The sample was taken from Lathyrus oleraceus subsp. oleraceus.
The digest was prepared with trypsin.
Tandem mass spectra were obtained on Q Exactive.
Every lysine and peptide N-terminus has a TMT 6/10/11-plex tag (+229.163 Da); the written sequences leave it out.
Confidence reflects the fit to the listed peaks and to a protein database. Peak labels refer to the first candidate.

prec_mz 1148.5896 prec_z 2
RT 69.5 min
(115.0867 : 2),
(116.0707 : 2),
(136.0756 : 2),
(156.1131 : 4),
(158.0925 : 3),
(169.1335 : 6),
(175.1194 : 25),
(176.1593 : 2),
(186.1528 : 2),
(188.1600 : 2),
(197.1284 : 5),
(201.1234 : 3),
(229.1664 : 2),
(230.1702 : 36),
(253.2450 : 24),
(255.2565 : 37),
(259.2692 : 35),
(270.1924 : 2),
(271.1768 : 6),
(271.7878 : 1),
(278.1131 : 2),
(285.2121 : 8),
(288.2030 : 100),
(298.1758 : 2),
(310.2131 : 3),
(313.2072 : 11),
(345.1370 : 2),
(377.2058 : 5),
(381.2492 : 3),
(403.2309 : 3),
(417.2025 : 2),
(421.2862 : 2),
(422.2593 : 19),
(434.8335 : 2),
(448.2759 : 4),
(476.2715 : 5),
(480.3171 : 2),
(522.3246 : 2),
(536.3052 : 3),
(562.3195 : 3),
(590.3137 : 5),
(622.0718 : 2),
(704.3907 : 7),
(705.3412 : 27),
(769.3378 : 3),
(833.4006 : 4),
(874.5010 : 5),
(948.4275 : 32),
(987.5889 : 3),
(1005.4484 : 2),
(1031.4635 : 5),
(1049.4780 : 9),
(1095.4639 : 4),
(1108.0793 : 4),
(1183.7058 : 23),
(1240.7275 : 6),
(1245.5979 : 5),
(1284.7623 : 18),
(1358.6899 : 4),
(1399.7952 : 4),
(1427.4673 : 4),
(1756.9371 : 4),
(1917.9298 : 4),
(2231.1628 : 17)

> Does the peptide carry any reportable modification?
Yes, this peptide carries oxidation on M1.

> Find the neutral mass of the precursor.
2295.165 Da; that is (m/z − 1.00728) times 2.

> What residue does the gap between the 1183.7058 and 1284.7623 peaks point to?
A difference of 101.0565 is observed; it matches threonine (T), residue mass 101.0477.

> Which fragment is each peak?
175.1194 [y1 +R] | 288.2030 [y2 +I] | 403.2309 [y3 +D] | 704.3907 [y6 +SLT] | 874.5010 [y8 +AV] | 987.5889 [y9 +I] | 1183.7058 [y11 +PV] | 1284.7623 [y12 +T] | 1399.7952 [y13 +D] | 1756.9371 [y16 +NDQ] | 377.2058 [b1 +M[+15.9949]] | 769.3378 [b4 +YND] | 158.0925 [y1-NH3] | 270.1924 [y2-H2O] | 271.1768 [y2-NH3] | 476.2715 [b2-CH4SO] | 590.3137 [b3-CH4SO] | 705.3412 [b4-CH4SO] | 833.4006 [b5-CH4SO] | 948.4275 [b6-CH4SO] | 1049.4780 [b7-CH4SO] | 1095.4639 [b7-H2O] | 1245.5979 [b9-CH4SO] | 1358.6899 [b10-CH4SO] | 298.1758 [internal TPV] | 310.2131 [internal PVI] | 381.2492 [internal PVIA] | 480.3171 [internal PVIAV] | 136.0756 [imm. Y] | 230.1702 [tag ion]

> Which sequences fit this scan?
M[+15.9949]YNDQDTPVIAVSLTDIR
Reliability: near certain

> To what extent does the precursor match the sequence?
From the calculated m/z, 1148.5883, an error of +1.2 ppm follows.

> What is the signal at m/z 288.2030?
The ion observed at m/z 288.2030 is y2. It represents the last 2 residues (IR), charge 1+.